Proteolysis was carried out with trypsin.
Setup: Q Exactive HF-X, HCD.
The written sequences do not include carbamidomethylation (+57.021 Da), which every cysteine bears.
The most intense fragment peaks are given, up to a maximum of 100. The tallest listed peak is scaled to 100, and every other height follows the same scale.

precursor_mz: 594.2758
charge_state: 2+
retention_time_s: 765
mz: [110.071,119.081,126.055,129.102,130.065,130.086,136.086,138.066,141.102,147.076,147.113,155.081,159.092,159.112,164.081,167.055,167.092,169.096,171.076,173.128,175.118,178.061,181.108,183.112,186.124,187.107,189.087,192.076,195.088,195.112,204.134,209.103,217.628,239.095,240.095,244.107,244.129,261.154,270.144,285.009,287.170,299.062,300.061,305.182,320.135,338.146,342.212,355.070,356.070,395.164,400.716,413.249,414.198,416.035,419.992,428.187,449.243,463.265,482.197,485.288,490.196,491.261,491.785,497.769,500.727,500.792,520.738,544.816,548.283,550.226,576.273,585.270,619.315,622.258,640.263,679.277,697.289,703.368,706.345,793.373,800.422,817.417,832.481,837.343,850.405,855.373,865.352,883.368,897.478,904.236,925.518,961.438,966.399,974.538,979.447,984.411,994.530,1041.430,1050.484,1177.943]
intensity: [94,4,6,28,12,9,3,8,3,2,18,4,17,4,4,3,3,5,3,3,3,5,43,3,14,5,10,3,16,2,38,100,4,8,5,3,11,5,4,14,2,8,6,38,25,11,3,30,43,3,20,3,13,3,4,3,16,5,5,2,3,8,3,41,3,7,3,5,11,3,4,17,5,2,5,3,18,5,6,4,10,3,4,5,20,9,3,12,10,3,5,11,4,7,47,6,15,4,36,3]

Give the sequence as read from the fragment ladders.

Neutral precursor mass: 1186.537 Da, from m/z 594.2758 at charge 2+.

y ions, from the C-terminus, starting at water plus a proton (19.018):
y1 147.113: +128.095 = K
y2 204.134: +57.021 = G
y3 305.182: +101.048 = T
y4 491.261: +186.079 = W
y5 548.283: +57.022 = G
y6 619.315: +71.032 = A
y7 706.345: +87.030 = S
y9 850.405: +144.060 = tentatively G + S, order unknown
y10 979.447: +129.042 = E
y11 1050.484: +71.037 = A
Between the last y ion and the whole peptide (MH+): 137.06 = H

b ladder as read from the N-terminus, with a proton (1.007) as the base:
b2 209.103: +208.096 = tentatively A + H, order unknown
b3 338.146: +129.043 = E
b4 395.164: +57.018 = G
b5 482.197: +87.033 = S
b7 640.263: +158.066 = tentatively A + S, or G + T, order unknown
b8 697.289: +57.026 = G
b9 883.368: +186.079 = W
b10 984.411: +101.043 = T
b11 1041.430: +57.019 = G
Last b ion to whole peptide (MH+, less water): 128.10 = K

Spectrum assigned to HAEGSSAGWTGK (calc. 1186.537 Da).

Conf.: secure
What each peak is: 110.071 [H immonium] | 129.102 [y1-H2O] | 130.086 [y1-NH3] | 147.113 [y1] | 159.092 [W immonium] | 181.108 [a2] | 186.124 [y2-H2O] | 187.107 [y2-NH3] | 204.134 [y2] | 209.103 [b2] | 244.107 [internal GW] | 287.170 [y3-H2O] | 305.182 [y3] | 320.135 [b3-H2O] | 338.146 [b3] | 395.164 [b4] | 482.197 [b5] | 491.261 [y4] | 548.283 [y5] | 585.270 [parent-H2O++] | 619.315 [y6] | 622.258 [b7-H2O] | 640.263 [b7] | 679.277 [b8-H2O] | 697.289 [b8] | 706.345 [y7] | 850.405 [y9] | 855.373 [a9] | 865.352 [b9-H2O] | 883.368 [b9] | 961.438 [y10-H2O] | 966.399 [b10-H2O] | 979.447 [y10] | 984.411 [b10] | 1041.430 [b11] | 1050.484 [y11]